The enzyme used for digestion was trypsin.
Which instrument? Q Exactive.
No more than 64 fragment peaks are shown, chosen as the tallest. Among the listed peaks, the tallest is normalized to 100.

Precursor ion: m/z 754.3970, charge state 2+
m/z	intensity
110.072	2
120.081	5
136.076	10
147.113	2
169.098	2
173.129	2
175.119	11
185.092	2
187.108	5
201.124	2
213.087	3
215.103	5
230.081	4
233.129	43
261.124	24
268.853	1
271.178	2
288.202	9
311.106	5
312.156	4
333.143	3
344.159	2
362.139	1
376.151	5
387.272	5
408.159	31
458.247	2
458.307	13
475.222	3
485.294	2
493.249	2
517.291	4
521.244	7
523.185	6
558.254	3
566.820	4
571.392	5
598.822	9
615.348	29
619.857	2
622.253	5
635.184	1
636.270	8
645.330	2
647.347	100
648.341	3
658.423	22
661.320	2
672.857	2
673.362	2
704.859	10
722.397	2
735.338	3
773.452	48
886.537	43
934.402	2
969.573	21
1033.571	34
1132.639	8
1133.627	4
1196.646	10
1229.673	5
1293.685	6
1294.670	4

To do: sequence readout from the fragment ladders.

Taking the precursor at m/z 754.3970 with its charge of 2+, we get a neutral mass of 1506.779 Da.

y fragments, read from the C-terminus, starting with one water and one proton (19.018):
y1 175.119: +156.101 = R
y2 288.202: +113.083 = L/I
y3 387.272: +99.070 = V
y4 458.307: +71.035 = A
y5 571.392: +113.085 = L/I
y6 658.423: +87.031 = S
y7 773.452: +115.029 = D
y8 886.537: +113.085 = L/I
y9 1033.571: +147.034 = M(+15.99)
y10 1196.646: +163.075 = Y
y11 1293.685: +97.039 = P
How far from the last y ion to MH+? 214.10 = a gap, perhaps D + V

b-ion series, N-terminus onward, starting at 1.007 (a proton):
b2 215.103: +214.096 = a gap, perhaps D + V
b3 312.156: +97.053 = P
b4 475.222: +163.066 = Y
b5 622.253: +147.031 = M(+15.99)
b6 735.338: +113.085 = L/I

What the steps support is [214.096 Da]PYM[Oxidation]LDSLAVLR; they leave the rest open. Any L could be I.

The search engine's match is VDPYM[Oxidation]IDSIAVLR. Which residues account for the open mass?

214.096 Da is VD, whose residues add up to 214.095.
Total: 1506.775 Da calculated, 1506.779 Da from the precursor.

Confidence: very strong, 99%
Peak labels: 647.347 = y11^2 | 773.452 = y7 | 233.129 = internal PY-CO | 886.537 = y8 | 1033.571 = y9 | 408.159 = internal PYM[Oxidation] | 615.348 = y11-CH4SO^2 | 261.124 = internal PY | 658.423 = y6 | 969.573 = y9-CH4SO | 458.307 = y4 | 175.119 = y1 | 1196.646 = y10 | 136.076 = imm(Y) | 704.859 = y12^2 | 598.822 = y10^2 | 288.202 = y2 | 636.270 = internal PYM[Oxidation]ID | 1132.639 = y10-CH4SO | 521.244 = internal PYM[Oxidation]I | 1293.685 = y11 | 523.185 = internal DPYM[Oxidation] | 215.103 = b2 | 387.272 = y3 | 571.392 = y5 | 311.106 = internal YM[Oxidation] | 187.108 = a2 | 622.253 = b5 | 376.151 = internal DPY | 566.820 = y10-CH4SO^2 | 517.291 = y9^2 | 312.156 = b3 | 475.222 = b4 | 213.087 = internal DP | 735.338 = b6 | 558.254 = b5-CH4SO | 185.092 = internal DP-CO | 673.362 = y12-CH4SO^2 isotope | 173.129 = internal SI-CO | 271.178 = y2-NH3 | 672.857 = y12-CH4SO^2 | 722.397 = precursor-CH4SO^2 | 201.124 = internal SI